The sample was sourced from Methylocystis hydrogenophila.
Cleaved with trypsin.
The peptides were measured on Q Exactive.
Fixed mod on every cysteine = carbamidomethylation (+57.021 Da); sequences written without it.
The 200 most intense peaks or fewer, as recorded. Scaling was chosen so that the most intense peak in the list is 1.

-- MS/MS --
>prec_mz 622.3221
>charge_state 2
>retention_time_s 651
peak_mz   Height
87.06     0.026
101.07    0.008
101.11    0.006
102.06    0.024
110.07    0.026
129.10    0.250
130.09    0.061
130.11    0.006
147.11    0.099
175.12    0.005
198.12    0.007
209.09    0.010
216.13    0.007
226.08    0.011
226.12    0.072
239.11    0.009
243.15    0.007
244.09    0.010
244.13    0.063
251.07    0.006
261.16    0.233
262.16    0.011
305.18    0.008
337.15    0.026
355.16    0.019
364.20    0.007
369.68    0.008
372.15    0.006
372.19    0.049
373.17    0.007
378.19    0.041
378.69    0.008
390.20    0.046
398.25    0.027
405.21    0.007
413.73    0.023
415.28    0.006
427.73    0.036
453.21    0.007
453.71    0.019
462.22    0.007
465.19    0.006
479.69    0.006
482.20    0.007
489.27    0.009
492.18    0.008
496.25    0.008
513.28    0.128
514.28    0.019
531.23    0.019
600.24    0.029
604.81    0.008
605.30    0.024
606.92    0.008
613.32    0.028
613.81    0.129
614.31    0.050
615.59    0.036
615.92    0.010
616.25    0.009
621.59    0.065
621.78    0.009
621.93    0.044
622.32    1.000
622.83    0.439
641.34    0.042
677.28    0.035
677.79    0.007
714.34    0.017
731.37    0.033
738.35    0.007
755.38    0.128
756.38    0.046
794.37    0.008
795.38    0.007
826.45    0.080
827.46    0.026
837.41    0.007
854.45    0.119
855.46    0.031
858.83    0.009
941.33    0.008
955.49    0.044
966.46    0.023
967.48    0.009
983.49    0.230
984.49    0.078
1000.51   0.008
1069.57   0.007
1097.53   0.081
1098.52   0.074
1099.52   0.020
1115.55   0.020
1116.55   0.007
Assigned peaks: 87.06 -> imm N, 101.07 -> imm Q, 101.11 -> imm K, 102.06 -> imm E, 129.10 -> y1-H2O, 130.09 -> y1-NH3, 130.11 -> y1-H2O isotope, 147.11 -> y1, 243.15 -> y2-H2O, 244.09 -> internal-QD, 244.13 -> y2-NH3, 261.16 -> y2, 262.16 -> y2 isotope, 369.68 -> b6-NH3++, 372.19 -> y3-H2O, 373.17 -> y3-NH3, 378.19 -> b6++, 378.69 -> b6++ isotope, 390.20 -> y3, 398.25 -> b3, 427.73 -> b7++, 489.27 -> y4, 496.25 -> b4-NH3, 513.28 -> b4, 514.28 -> b4 isotope, 613.32 -> prec-H2O++, 613.81 -> prec-NH3++, 614.31 -> prec-NH3++ isotope, 622.32 -> prec++, 622.83 -> prec++ isotope, 641.34 -> b5, 714.34 -> y6-NH3, 731.37 -> y6, 738.35 -> b6-NH3, 755.38 -> b6, 756.38 -> b6 isotope, 826.45 -> a7, 827.46 -> a7 isotope, 854.45 -> b7, 855.46 -> b7 isotope, 955.49 -> a8, 966.46 -> b8-NH3, 983.49 -> b8, 984.49 -> b8 isotope, 1097.53 -> b9
Match: RLQDQNVENK (very high)
Modifications: none; Molecular formula: C50H86N18O19; Mass error: -1.6 ppm; Share of listed intensity explained: 83%; Bonds covered: 7 of 9; Measured neutral mass: 1242.630 Da